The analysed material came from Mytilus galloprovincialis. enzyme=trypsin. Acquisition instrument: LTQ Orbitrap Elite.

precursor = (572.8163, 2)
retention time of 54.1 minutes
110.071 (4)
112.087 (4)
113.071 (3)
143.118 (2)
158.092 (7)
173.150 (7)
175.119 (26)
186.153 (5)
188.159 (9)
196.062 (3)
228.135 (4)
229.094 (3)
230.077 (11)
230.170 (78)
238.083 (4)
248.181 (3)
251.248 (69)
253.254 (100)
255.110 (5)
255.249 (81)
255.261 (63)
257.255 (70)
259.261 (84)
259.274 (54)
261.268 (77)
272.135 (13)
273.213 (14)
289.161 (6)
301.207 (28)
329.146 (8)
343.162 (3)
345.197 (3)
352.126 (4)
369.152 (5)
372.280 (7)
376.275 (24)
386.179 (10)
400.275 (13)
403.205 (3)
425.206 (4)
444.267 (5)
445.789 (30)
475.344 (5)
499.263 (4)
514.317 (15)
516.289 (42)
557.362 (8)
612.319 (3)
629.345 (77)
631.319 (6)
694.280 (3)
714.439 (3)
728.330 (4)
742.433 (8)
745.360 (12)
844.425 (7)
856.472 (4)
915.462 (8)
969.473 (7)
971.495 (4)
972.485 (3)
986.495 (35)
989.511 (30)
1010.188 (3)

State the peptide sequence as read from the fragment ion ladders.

Precursor at m/z 572.8163 and 2+, hence neutral mass 1143.618 Da.

The y series is read from the C-terminus and starts from water plus a proton (19.018):
y1 175.119: +156.101 = R
y2 289.161: +114.042 = N
y3 403.205: +114.044 = N
y4 516.289: +113.084 = L/I
y5 631.319: +115.030 = D
y6 745.360: +114.041 = N
y7 844.425: +99.065 = V
Remaining mass between the last y ion and MH+: 300.20 = A with the terminal +229.16

In the b series, reading runs from the N-terminus and begins at a proton (1.007):
b1 301.207: +300.200 = A with the terminal +229.16
b2 400.275: +99.068 = V
b3 514.317: +114.042 = N
b4 629.345: +115.028 = D
b5 742.433: +113.088 = L/I
b6 856.472: +114.039 = N
Mass difference, last b ion to MH+ minus H2O: 270.14 = possibly N + R (order not shown)

The peptide assignment is [TMT6plex]-AVNDLNNR, for which the calculated mass is 1143.620 Da. The ladders do not distinguish L from I.

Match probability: 0.99
Labelled peaks: R-NH3 immonium = 112.087, y1-NH3 = 158.092, y1 = 175.119, tag ion = 230.170, y2-NH3 = 272.135, a1 = 273.213, y2 = 289.161, b1 = 301.207, internal VND = 329.146, internal NDL = 343.162, a2 = 372.280, y3-NH3 = 386.179, b2 = 400.275, y3 = 403.205, y4-NH3 = 499.263, b3 = 514.317, y4 = 516.289, b4-NH3 = 612.319, b4 = 629.345, y5 = 631.319, a5 = 714.439, y6-NH3 = 728.330, b5 = 742.433, y6 = 745.360, y7 = 844.425, b6 = 856.472